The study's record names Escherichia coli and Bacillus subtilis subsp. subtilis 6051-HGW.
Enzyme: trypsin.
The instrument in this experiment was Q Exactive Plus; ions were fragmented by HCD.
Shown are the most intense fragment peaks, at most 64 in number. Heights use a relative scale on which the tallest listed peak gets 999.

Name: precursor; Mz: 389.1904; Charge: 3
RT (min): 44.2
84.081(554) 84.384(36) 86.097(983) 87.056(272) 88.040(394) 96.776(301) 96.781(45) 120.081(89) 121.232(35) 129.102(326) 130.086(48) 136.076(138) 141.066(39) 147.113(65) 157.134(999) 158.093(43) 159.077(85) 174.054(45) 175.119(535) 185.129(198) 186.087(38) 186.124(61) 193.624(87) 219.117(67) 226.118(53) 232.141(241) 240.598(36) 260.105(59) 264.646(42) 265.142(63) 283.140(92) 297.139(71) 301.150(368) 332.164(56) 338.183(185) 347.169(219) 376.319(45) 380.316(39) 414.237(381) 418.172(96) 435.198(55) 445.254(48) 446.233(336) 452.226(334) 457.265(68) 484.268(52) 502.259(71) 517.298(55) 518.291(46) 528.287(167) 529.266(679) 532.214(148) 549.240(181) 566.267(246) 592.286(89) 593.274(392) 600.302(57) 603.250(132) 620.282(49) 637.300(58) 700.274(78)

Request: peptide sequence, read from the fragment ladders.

Precursor (3+) at m/z 389.1904: neutral mass 1164.549 Da.

Here is the y series, read from the C-terminus and starting from water plus a proton (19.018):
y1 175.119: +156.101 = R
y2 338.183: +163.064 = Y
y3 452.226: +114.043 = N
y4 566.267: +114.041 = N
y5 637.300: +71.033 = A
What remains between the final y ion and the whole peptide (MH+)? 528.26 = a stretch of undetermined residues

b ladder as read from the N-terminus, with a proton (1.007) as the base:
b2 186.124: +185.117 = a gap consistent with G + K
b3 301.150: +115.026 = a gap consistent with D
b4 414.237: +113.087 = L/I
b5 529.266: +115.029 = D
b6 600.302: +71.036 = A

From these steps alone: [185.117][115.026]LDANNYR. Mass does not tell L from I, so L stands for either.

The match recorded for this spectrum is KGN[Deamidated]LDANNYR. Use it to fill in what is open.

KG weighs 185.116, for the gap of 185.117.
N[Deamidated] weighs 115.027, for the gap of 115.026.
Whole peptide: calculated 1164.552 Da, measured 1164.549.

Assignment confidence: firm
Peaks accounted for: y1 175.119, y2 338.183, y3 452.226, y4 566.267, y5 637.300, b2 186.124, b3 301.150, b4 414.237, b5 529.266, b6 600.302, y1-NH3 158.093, y3-NH3 435.198, y4-NH3 549.240, y5-NH3 620.282, b3-H2O 283.140, int(AN) 186.087, imm(K-NH3) 84.081, imm(L/I) 86.097, imm(N) 87.056, imm(D) 88.040, imm(Y) 136.076